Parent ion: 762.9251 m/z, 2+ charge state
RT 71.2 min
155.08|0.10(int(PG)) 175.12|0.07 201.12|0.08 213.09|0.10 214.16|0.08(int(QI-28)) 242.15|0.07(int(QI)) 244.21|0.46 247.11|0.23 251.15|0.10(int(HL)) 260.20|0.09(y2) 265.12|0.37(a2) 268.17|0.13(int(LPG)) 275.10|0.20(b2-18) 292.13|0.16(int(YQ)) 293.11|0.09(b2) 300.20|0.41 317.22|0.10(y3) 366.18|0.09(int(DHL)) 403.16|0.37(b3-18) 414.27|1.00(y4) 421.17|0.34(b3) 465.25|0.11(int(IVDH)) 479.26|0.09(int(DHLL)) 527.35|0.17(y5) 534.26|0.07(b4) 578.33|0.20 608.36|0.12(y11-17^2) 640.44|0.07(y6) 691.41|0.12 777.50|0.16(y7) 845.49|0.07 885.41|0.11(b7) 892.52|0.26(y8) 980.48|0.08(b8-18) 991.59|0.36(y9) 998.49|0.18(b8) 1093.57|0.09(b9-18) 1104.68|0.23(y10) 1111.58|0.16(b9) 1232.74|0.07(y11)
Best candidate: EYQIVDHLLPGLK
Match probability: 0.99
Not ruled out: nothing close
Modifications: none; Chemical formula: C71H113N17O20; Mass error: +0.6 ppm; Cleavages seen: 10 of 12; From protein: Small ribosomal subunit protein uS5 (EHI_020280, C4M7U0); Location: 67-79; Species: Entamoeba histolytica; Neutral mass: 1523.836 Da; Residues whose order the peaks leave open: E1-Y2, L12-K13

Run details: Sample from Entamoeba histolytica HM-1:IMSS. Conditions of this sample: strain: HM-1:IMSS; material: trophozoites; genotype: empty vector (pEhEx-HA mock); treatment: DSP crosslinking; medium: BIS medium; extract: anti-HA co-immunoprecipitation eluate. Proteins were proteolysed with trypsin. Acquisition instrument: Orbitrap Fusion Lumos.